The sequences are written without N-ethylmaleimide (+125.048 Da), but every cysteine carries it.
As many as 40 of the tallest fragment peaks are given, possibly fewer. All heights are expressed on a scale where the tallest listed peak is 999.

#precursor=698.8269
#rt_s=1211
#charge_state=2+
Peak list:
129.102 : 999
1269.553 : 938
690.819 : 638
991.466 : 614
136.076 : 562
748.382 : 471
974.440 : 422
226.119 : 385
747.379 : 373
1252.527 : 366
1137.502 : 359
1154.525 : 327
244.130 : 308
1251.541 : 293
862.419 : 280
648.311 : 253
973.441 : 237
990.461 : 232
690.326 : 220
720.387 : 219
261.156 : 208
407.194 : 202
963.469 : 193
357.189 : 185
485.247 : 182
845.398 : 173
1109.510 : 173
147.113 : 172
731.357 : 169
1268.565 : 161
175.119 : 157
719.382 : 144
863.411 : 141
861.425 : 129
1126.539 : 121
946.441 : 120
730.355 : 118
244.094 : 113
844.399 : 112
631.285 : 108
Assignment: RAEQYVNEYN[Ammonia-loss]K - moderate
Matched peaks: 147.113 = y1; 244.130 = y2; 407.194 = y3; 357.189 = b3; 485.247 = b4; 648.311 = b5; 747.379 = b6; 861.425 = b7; 990.461 = b8; 129.102 = y1-H2O; 226.119 = y2-H2O; 631.285 = b5-NH3; 730.355 = b6-NH3; 844.399 = b7-NH3; 973.441 = b8-NH3; 719.382 = a6; 136.076 = immonium Y

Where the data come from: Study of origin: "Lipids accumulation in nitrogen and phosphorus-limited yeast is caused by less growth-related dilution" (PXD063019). Species listed for the study: Yarrowia lipolytica and Rhodotorula toruloides. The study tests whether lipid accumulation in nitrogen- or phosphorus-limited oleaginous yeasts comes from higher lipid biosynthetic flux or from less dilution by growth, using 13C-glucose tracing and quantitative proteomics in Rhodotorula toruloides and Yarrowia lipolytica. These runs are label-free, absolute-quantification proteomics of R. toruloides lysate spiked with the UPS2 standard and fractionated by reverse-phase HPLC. The sample: strain: IFO0880; material: cells; method: label-free data-dependent acquisition, Orbitrap Fusion Lumos. The protein sample was treated with trypsin for digestion. MS/MS fragmentation: HCD.